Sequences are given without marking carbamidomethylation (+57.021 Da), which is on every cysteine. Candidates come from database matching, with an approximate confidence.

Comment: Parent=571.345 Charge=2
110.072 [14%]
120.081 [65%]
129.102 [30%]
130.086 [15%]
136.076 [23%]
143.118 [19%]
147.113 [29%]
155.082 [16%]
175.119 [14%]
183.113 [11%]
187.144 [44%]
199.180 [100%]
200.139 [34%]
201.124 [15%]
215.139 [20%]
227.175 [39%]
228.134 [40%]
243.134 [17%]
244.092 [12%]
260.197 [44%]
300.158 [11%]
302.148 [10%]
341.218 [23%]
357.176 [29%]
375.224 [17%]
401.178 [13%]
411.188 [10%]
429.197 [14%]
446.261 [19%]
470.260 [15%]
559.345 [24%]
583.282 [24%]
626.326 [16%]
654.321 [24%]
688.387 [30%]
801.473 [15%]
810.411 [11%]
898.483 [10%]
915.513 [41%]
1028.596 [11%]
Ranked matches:
1. ILNIELADLK 99%
PTMs: none; Theoretical neutral mass: 1140.6754 Da; Intensity explained: 65%; Bonds covered: 9 of 9; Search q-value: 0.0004; Measured neutral mass: 1140.675 Da; Order not shown by the fragments: none
Ion assignments:
129.102	y1-H2O+
130.086	y1-NH3+
147.113	y1+
199.180	a2+
200.139	internal LN-CO
215.139	internal IE-CO
227.175	b2+
228.134	internal LN
243.134	internal IE
260.197	y2+
300.158	internal LAD
341.218	b3+
357.176	internal NIE
375.224	y3+
429.197	internal ELAD
446.261	y4+
470.260	internal LNIE
559.345	y5+
688.387	y6+
801.473	y7+
898.483	y8-NH3+
915.513	y8+
1028.596	y9+

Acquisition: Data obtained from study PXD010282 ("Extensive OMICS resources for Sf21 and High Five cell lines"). Organisms in this study: Spodoptera frugiperda and Trichoplusia ni. Conditions of this sample: strain: Sf21; material: cells; extract: tryptic peptides, high pH reversed-phase prefractionated; method: MaxQuant Andromeda peak list, HCD FTMS. Protein digestion was performed with trypsin. Fragments with a clear isotope pattern were recalculated as singly charged ions.